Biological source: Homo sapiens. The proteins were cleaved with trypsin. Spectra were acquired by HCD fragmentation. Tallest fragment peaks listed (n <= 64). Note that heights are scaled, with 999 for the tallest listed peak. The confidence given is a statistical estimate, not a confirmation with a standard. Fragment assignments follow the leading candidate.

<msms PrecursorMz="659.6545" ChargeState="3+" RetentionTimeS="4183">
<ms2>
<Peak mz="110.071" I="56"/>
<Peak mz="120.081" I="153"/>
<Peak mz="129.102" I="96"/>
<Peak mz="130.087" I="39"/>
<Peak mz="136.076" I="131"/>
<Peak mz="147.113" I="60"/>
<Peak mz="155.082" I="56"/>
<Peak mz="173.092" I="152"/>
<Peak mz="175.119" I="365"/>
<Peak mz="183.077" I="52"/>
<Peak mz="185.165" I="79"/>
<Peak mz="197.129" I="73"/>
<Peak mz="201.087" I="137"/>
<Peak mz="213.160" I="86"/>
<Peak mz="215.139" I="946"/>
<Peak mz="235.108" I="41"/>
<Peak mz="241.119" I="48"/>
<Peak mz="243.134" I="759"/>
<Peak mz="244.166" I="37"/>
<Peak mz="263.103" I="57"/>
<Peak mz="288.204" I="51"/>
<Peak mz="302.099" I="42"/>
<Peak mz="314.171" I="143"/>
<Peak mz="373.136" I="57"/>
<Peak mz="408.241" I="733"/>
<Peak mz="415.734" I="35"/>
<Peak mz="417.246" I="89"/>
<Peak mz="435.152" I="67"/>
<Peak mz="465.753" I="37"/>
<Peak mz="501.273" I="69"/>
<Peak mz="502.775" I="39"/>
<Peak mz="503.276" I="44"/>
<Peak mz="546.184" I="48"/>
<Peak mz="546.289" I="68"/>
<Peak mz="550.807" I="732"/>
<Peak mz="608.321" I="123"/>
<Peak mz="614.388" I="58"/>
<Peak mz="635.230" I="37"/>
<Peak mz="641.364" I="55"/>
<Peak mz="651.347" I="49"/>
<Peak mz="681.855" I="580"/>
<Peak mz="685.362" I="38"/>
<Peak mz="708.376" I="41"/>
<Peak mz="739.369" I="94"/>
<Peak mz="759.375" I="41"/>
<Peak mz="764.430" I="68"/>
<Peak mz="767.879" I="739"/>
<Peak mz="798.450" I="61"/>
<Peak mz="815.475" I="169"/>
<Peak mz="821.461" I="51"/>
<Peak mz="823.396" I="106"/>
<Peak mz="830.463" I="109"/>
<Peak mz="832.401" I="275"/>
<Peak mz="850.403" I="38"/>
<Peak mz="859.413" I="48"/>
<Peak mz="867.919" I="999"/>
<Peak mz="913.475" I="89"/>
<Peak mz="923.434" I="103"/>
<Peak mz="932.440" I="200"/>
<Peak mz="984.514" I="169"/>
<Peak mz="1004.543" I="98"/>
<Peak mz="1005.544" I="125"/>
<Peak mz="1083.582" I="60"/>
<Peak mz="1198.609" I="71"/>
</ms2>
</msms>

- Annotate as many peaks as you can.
  175.119 -> y1 | 417.246 -> y3 | 546.289 -> y4 | 815.475 -> y6 | 408.241 -> y6²⁺ | 465.753 -> y7²⁺ | 501.273 -> y8²⁺ | 550.807 -> y9²⁺ | 608.321 -> y10²⁺ | 681.855 -> y11²⁺ | 739.369 -> y12²⁺ | 767.879 -> y13²⁺ | 832.401 -> y14²⁺ | 867.919 -> y15²⁺ | 932.440 -> y16²⁺ | 243.134 -> b2 | 314.171 -> b3 | 685.362 -> y5-NH3 | 798.450 -> y6-NH3 | 913.475 -> y7-NH3 | 984.514 -> y8-NH3 | 1083.582 -> y9-NH3 | 1198.609 -> y10-NH3 | 823.396 -> y14-H2O²⁺ | 859.413 -> y15-NH3²⁺ | 923.434 -> y16-H2O²⁺ | 215.139 -> a2 | 173.092 -> internal EA-CO | 183.077 -> internal EA-H2O | 201.087 -> internal EA | 235.108 -> internal DF-CO | 263.103 -> internal DF | 302.099 -> internal EGD | 373.136 -> internal AEGD | 435.152 -> internal GDFD | 120.081 -> immonium F

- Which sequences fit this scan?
  1. LEAEGDFDVADLRELER - 0.99

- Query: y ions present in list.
  y1, y3, y4, y6, y7, y8, y9, y10, y11, y12, y13, y14, y15 and y16.

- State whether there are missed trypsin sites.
  1 missed: after R13.